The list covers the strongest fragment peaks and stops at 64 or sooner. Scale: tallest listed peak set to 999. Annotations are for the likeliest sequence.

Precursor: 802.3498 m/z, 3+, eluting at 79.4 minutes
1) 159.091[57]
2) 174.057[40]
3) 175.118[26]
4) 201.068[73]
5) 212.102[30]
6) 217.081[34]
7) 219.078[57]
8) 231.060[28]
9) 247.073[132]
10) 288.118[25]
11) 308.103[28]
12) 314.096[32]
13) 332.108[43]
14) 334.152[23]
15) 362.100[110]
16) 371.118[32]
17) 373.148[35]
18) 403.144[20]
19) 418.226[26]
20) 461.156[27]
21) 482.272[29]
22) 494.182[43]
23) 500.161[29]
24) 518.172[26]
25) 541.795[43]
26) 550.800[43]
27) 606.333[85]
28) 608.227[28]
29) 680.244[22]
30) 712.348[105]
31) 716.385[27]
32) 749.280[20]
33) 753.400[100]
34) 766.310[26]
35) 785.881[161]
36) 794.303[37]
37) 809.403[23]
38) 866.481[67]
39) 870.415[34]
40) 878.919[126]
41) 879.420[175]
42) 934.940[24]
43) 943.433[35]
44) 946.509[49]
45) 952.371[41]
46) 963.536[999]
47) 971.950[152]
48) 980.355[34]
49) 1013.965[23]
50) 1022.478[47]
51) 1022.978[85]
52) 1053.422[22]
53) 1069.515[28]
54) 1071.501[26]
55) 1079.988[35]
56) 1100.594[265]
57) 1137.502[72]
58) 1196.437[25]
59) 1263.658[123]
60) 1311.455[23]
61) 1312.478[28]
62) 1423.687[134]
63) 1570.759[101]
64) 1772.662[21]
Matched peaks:
  175.118 y1 +R
  606.333 y5
  753.400 y6 +F
  866.481 y7 +L
  963.536 y8 +P
  482.272 y8^2+
  1100.594 y9 +H
  550.800 y9^2+
  1263.658 y10 +Y
  1423.687 y11 +C[Carbamidomethyl]
  712.348 y11^2+
  1570.759 y12 +F
  785.881 y12^2+
  878.919 y13^2+ +W
  943.433 y14^2+ +E
  971.950 y15^2+ +G
  1022.478 y16^2+ +T
  1079.988 y17^2+ +D
  1137.502 y18^2+ +D
  247.073 b2 +MD
  362.100 b3 +D
  946.509 y8-NH3
  870.415 y13-NH3^2+
  1013.965 y16-NH3^2+
  219.078 a2
  217.081 DT internal
  231.060 DD internal
  288.118 TGE internal
  308.103 FC[Carbamidomethyl] internal
  314.096 DDT-H2O internal
  332.108 DDT internal
  334.152 WF internal
  373.148 GEW internal
  403.144 DTGE internal
  461.156 C[Carbamidomethyl]YH internal
  494.182 WFC[Carbamidomethyl] internal
  608.227 FC[Carbamidomethyl]YH internal
  159.091 imm(W)
  879.420 y13^2+ iso1
  1022.978 y16^2+ iso1
Interpretation: MDDTGEWFC[Carbamidomethyl]YHPLFGNFLR
Probability: 0.99
Modifications: carbamidomethylation on C9; Precursor mass error: -5.4 ppm; Matched intensity: 84%; Cleavages seen: 15 of 18; Measured neutral mass: 2404.028 Da; Order taken from the database: G15-L18

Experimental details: Cleavage enzyme: trypsin. These are HCD spectra acquired on Orbitrap Fusion Lumos.